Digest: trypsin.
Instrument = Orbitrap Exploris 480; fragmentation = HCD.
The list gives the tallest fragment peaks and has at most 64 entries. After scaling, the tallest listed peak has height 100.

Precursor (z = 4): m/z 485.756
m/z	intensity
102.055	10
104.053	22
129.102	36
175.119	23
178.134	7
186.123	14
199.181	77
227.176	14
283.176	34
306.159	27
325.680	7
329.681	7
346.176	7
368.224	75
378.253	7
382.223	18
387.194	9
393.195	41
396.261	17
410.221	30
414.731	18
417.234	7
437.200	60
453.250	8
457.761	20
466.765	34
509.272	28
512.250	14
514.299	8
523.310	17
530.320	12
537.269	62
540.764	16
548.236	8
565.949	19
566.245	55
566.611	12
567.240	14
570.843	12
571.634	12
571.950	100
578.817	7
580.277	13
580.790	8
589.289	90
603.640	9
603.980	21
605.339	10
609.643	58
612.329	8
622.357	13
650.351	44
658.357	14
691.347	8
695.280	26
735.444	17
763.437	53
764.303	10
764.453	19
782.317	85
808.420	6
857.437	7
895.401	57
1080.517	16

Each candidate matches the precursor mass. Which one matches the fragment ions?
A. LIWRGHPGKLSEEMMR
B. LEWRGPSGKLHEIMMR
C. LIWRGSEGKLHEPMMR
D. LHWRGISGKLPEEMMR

A, sequence LIWRGHPGKLSEEMMR. b and y ions that find a matching peak: 18 for A, 4 for B, 6 for C and 12 for D.

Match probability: 99%
Interpreted peaks:
102.06	E immonium
104.05	M immonium
175.12	y1
186.12	int. GK
199.18	a2
227.18	b2
283.18	int. PGK
306.16	y2
382.22	b6 2+
393.20	y10 3+
396.26	int. PGKL
437.20	y3
512.25	y8 2+
514.30	b9-H2O 2+
523.31	b9 2+
537.27	int. WRGH
540.76	y9 2+
548.24	y4-H2O
566.25	y4
570.84	b10-H2O 2+
571.95	y14 3+
589.29	y10 2+
609.64	y15 3+
695.28	y5
735.44	a6
763.44	b6
764.30	y6-H2O
782.32	y6
895.40	y7
1080.52	y9